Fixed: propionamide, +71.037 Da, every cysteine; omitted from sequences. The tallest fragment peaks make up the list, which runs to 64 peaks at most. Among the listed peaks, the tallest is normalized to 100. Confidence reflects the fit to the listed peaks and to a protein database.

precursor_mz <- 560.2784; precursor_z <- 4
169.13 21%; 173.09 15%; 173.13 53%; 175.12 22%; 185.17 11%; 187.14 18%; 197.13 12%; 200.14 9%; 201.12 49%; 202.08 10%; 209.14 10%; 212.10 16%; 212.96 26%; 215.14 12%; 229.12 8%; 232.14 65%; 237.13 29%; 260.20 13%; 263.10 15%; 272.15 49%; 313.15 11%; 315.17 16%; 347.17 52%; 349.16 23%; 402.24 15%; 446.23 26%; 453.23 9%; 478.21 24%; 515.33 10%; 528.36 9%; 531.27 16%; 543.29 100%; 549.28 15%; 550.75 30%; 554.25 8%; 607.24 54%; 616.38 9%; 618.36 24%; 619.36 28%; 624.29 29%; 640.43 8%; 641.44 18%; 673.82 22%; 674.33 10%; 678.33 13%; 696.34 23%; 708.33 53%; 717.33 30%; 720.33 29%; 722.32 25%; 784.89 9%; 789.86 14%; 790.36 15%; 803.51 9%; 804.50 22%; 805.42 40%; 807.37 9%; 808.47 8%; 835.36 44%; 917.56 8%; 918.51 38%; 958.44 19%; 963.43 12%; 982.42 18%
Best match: TAAKEEDAFHFVSYVPVN[Deamidated]GR
Estimated confidence: 0.99
Other candidates: -
Modified residues: deamidation on N18 | Chemical formula: C101H148N26O32 | Calculated mass: 2237.0753 Da | Precursor mass error: +4.1 ppm | Share of listed intensity explained: 40% | Cleavages seen: 11 of 19 | Protein match: Ubiquitin carboxyl-terminal hydrolase isozyme L5 (UCHL5, Q9XSJ0) | Location: 155-174 | Species: Bos taurus | Precursor neutral mass: 2237.084 Da | Residues the ladder does not order: T1-A2, A3-F9, Y14-V15
Labelled peaks: y1 at 175.12; y2 at 232.14; y3 at 347.17; y4 at 446.23; y5 at 543.29; y5²⁺ at 272.15; y7 at 805.42; b2 at 173.09; b9 at 963.43; b10²⁺ at 550.75; b11²⁺ at 624.29; b12²⁺ at 673.82; b13²⁺ at 717.33; b13-H2O²⁺ at 708.33; b14-H2O²⁺ at 789.86; b14-NH3²⁺ at 790.36; int(FHFV) at 531.27

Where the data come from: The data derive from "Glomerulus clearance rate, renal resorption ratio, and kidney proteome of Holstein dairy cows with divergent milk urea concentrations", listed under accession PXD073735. The sample analysed here came from Bos taurus. The sample: strain: German Holstein; material: kidney cortex and medulla; medium: total mixed ration, 15% crude protein. Protease used: trypsin. MS used: Q Exactive HF.